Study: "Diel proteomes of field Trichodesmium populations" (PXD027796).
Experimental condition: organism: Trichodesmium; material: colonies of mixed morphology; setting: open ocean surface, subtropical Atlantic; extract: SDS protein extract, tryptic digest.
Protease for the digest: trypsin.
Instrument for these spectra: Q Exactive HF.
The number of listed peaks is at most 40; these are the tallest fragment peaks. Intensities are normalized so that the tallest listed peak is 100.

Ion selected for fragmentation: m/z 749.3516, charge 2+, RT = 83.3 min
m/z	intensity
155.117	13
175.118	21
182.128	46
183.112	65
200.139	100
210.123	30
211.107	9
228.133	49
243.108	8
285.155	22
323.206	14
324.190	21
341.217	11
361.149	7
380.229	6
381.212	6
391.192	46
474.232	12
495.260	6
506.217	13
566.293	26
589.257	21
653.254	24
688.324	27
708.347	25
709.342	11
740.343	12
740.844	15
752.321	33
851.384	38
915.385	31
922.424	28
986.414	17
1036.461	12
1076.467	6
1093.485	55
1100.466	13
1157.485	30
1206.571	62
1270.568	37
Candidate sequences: {"QVLGNDYVM[Oxidation]ASER": "almost certain, 99%"}
PTMs: oxidation on M9
Calculated monoisotopic mass: 1496.6929 Da
Matched intensity: 60%
Cleavages seen: 6 of 12
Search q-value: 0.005
Precursor neutral mass: 1496.689 Da
Residues the ladder does not order: Q1-V2, D6-A10, S11-E12
Annotated peaks: 175.118 y1, 391.192 y3, 986.414 y8, 1100.466 y9, 1157.485 y10, 1270.568 y11, 228.133 b2, 341.217 b3, 922.424 y8-CH4SO, 1036.461 y9-CH4SO, 1093.485 y10-CH4SO, 1206.571 y11-CH4SO, 210.123 b2-H2O, 211.107 b2-NH3, 323.206 b3-H2O, 324.190 b3-NH3, 380.229 b4-H2O, 381.212 b4-NH3, 200.139 a2, 740.343 p-H2O(2+), 740.844 p-NH3(2+), 285.155 int LGN